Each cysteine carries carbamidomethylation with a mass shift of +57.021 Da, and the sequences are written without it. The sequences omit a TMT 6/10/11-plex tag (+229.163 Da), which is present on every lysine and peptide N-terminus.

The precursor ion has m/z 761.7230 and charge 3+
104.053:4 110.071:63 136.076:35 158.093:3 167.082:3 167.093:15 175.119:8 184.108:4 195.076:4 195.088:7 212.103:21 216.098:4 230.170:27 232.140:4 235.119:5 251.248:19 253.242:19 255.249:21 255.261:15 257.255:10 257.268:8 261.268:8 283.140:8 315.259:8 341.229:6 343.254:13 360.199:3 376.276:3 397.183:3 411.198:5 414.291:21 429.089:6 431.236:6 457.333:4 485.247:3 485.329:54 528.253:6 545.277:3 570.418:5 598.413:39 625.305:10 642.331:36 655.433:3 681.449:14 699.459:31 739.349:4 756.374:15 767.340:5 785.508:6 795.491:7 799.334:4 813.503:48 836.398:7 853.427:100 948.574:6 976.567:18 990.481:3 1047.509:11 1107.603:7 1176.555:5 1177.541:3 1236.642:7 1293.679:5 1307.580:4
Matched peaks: 175.12 -> y1 +R, 232.14 -> y2 +G, 360.20 -> y3 +Q, 431.24 -> y4 +A, 545.28 -> y5 +N, 642.33 -> y6 +P, 756.37 -> y7 +N, 853.43 -> y8 +P, 990.48 -> y9 +H, 1047.51 -> y10 +G, 1176.56 -> y11 +E, 1307.58 -> y12 +M, 343.25 -> b1 +L, 414.29 -> b2 +A, 485.33 -> b3 +A, 598.41 -> b4 +I, 699.46 -> b5 +T, 813.50 -> b6 +N, 976.57 -> b7 +Y, 1107.60 -> b8 +M, 1236.64 -> b9 +E, 1293.68 -> b10 +G, 158.09 -> y1-NH3, 528.25 -> y5-NH3, 625.31 -> y6-NH3, 739.35 -> y7-NH3, 836.40 -> y8-NH3, 681.45 -> b5-H2O, 795.49 -> b6-H2O, 315.26 -> a1, 457.33 -> a3, 570.42 -> a4, 785.51 -> a6, 948.57 -> a7, 167.09 -> int(GH-CO), 184.11 -> int(PN-CO), 195.09 -> int(GH), 212.10 -> int(PN), 216.10 -> int(TN), 235.12 -> int(HP), 283.14 -> int(PNA), 397.18 -> int(NPNA), 411.20 -> int(PNAQ), 104.05 -> imm(M), 110.07 -> imm(H), 136.08 -> imm(Y), 230.17 -> intact tag
Best candidate: LAAITNYMEGHPNPNAQGR
Chance of being right: 99%
Mods: only the fixed ones
Calculated mass: 2282.1429 Da
Mass error: +1.9 ppm
Bond coverage: 18 of 18
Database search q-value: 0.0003
Protein's organism: Cyprinodon variegatus

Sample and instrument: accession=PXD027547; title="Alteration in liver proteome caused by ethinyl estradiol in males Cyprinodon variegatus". The sample was obtained from Cyprinodon variegatus. Sample conditions: run type: fraction series; material: liver; sex: male; TMT mix: 5 ethinyl estradiol 100 ng/L pools and 5 solvent control (DMSO) pools; time: 7 days exposure. Peptides were generated by digestion with trypsin. Instrument for these spectra: LTQ Orbitrap Elite.